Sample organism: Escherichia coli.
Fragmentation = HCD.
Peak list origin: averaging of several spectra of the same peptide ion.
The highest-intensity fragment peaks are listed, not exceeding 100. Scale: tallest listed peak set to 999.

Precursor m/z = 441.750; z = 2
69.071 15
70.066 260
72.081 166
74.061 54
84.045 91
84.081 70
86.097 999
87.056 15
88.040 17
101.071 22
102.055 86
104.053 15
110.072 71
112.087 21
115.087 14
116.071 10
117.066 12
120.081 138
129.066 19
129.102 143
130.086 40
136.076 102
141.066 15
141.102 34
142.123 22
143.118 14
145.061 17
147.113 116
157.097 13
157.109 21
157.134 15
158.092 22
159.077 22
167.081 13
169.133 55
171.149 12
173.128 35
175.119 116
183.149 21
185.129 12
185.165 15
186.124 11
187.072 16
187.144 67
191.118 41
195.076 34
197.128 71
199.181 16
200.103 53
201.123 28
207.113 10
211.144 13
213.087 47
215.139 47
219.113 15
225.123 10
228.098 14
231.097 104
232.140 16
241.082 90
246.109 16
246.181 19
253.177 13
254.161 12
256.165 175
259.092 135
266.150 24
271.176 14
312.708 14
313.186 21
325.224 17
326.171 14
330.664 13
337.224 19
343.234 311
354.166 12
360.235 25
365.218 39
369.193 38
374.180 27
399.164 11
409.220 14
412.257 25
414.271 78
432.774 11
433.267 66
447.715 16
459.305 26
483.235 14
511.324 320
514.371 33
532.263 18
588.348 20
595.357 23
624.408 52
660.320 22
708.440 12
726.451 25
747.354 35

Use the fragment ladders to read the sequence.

The precursor ion at m/z 441.750 carries charge 2+, so its neutral mass is 881.485 Da.

From a start of water plus a proton (19.018), the y ions read from the C-terminal end:
y1 147.113: +128.095 = K
y2 246.181: +99.068 = V
y3 343.234: +97.053 = P
y4 414.271: +71.037 = A
y5 511.324: +97.053 = P
y6 624.408: +113.084 = L/I
Final y -> MH+: 258.08 = tentatively E + E

Putting the steps together: <gap 258.08>LPAPVK. This is not a full sequence. L = Leu or Ile.

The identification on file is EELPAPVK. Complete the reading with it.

258.08 = EE (calculated 258.085)
Whole peptide: calculated 881.486 Da, measured 881.485.

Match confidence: near certain, 99%
Peak identities:
ion	m/z
y1	147.113
y2	246.181
y3	343.234
y4	414.271
y5	511.324
y5^2+	256.165
y6	624.408
y6^2+	312.708
b2	259.092
y1-H2O	129.102
y1-NH3	130.086
y3-H2O	325.224
b2-H2O	241.082
b3-H2O	354.166
a1	102.055
a2	231.097
int. PV-CO	169.133
int. LP-CO	183.149
int. PV	197.128
int. LP	211.144
int. PAP	266.150
int. PAPV	365.218
imm. P	70.066
imm. V	72.081
imm. E-H2O	84.045
imm. K-NH3	84.081
imm. L/I	86.097